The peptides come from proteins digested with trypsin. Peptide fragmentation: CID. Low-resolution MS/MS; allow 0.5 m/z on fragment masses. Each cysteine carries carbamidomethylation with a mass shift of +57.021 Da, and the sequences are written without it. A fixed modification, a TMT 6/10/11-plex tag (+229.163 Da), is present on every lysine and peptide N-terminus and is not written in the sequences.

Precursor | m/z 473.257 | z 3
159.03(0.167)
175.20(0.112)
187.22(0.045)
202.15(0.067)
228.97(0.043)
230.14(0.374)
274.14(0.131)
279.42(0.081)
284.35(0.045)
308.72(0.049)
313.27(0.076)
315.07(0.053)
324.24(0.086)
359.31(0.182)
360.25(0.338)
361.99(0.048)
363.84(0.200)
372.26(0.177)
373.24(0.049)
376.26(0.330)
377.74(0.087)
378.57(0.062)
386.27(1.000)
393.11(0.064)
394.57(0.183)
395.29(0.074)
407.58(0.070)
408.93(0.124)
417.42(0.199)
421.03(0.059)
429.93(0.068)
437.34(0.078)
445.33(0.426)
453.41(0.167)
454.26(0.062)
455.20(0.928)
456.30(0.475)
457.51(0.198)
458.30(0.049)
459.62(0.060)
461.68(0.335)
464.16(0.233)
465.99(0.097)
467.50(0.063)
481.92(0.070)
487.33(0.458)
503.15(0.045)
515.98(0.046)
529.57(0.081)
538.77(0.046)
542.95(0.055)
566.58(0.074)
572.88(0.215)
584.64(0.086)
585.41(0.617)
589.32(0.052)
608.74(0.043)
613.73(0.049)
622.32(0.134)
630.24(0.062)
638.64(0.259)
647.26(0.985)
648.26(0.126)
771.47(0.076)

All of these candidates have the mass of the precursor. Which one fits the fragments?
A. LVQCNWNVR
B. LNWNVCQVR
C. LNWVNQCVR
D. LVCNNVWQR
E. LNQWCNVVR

LNQWCNVVR, choice E.

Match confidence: 99%
Fragment assignments: immonium W (159.03), y1 (175.20), y2 (274.14), y5 2+ (324.24), b4 2+ (386.27), y6 2+ (417.42), y4 (487.33), b7 2+ (572.88), b3 (585.41), b8 2+ (622.32), y5 (647.26), y5 isotope (648.26), b4 (771.47)